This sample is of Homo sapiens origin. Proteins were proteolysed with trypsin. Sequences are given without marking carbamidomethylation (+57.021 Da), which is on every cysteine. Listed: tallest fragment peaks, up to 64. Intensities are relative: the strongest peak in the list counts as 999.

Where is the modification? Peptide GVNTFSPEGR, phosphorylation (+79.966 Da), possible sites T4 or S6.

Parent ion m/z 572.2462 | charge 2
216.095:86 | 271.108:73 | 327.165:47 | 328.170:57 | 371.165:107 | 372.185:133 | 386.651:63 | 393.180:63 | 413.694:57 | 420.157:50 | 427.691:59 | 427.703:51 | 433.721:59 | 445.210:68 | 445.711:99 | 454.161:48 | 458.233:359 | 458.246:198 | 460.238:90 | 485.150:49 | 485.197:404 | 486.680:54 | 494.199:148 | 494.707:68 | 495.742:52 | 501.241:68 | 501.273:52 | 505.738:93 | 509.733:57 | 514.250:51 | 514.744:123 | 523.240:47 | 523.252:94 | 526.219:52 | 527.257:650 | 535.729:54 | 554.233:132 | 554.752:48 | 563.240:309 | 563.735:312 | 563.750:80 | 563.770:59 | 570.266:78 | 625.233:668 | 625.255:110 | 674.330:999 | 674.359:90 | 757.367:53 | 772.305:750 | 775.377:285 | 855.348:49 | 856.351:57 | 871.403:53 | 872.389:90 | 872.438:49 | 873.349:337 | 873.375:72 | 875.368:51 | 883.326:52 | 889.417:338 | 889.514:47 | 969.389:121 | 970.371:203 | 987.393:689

The modified site is S6, giving GVNTFS(ph)PEGR. The ion evidence from b4+ at 372.185, y5+ at 625.233 and y6+ at 772.305 matches a modified S6 and not a modification on T4.

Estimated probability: 99%
Peak annotations:
216.095: int NT
372.185: b4+
386.651: y6++
445.210: y8-H3PO4++
458.233: y4+
485.197: y8-H2O++
494.199: y8++
501.241: b5-H2O+
523.252: prec-H3PO4++
527.257: y5-H3PO4+
563.240: prec-H2O++
563.735: prec-NH3++
625.233: y5+
674.330: y6-H3PO4+
772.305: y6+
775.377: y7-H3PO4+
855.348: y7-H2O+
871.403: b9-H3PO4+
873.349: y7+
889.417: y8-H3PO4+
969.389: b9+
970.371: y8-NH3+
987.393: y8+